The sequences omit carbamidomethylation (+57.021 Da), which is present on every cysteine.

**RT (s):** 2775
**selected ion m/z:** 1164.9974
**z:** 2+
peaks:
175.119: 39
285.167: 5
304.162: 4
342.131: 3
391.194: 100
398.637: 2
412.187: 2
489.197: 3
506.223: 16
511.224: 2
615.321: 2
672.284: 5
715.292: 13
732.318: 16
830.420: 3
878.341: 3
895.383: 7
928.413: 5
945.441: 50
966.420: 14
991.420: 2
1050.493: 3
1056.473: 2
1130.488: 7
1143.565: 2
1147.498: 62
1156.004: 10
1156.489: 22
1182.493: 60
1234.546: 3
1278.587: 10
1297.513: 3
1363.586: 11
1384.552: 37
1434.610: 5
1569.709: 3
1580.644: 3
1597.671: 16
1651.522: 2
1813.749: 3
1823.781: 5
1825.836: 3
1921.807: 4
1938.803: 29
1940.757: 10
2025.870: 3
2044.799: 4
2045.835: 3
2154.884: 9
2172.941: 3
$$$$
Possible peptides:
- RQGSSVSQDSDSEAYPEDSER (99%)
Theoretical neutral mass: 2327.9738 Da; Precursor error: +2.8 ppm; Share of listed intensity explained: 90%; Bonds covered: 15 of 20; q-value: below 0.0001; Source protein: Filaggrin (FLG, P20930); Location: 3858-3878; Measured neutral mass: 2327.980 Da; Residues whose order the peaks leave open: R1-Q2, G3-S5, S7-Q8, P16-E17
Peak identities:
m/z 175.119: y1
m/z 285.167: b2
m/z 304.162: y2
m/z 342.131: int PED
m/z 391.194: y3
m/z 489.197: y4-17
m/z 506.223: y4
m/z 615.321: b6
m/z 715.292: y6-17
m/z 732.318: y6
m/z 830.420: b8
m/z 895.383: y7
m/z 928.413: b9-17
m/z 945.441: b9
m/z 966.420: y8
m/z 1130.488: b11-17
m/z 1147.498: b11
m/z 1156.004: precursor-18^2+
m/z 1156.489: precursor-17^2+
m/z 1182.493: y10
m/z 1234.546: b12
m/z 1297.513: y11
m/z 1363.586: b13
m/z 1384.552: y12
m/z 1434.610: b14
m/z 1580.644: b15-17
m/z 1597.671: b15
m/z 1813.749: y16
m/z 1823.781: b17
m/z 1938.803: b18
m/z 2044.799: y19
m/z 2154.884: b20

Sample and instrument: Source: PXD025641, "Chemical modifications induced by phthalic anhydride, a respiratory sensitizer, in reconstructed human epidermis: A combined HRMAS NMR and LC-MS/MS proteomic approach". The sample comes from Homo sapiens. Sample details: material: reconstructed human epidermis; treatment: phthalic anhydride (13C). Proteolysis was carried out with trypsin. Data were collected on Q Exactive HF.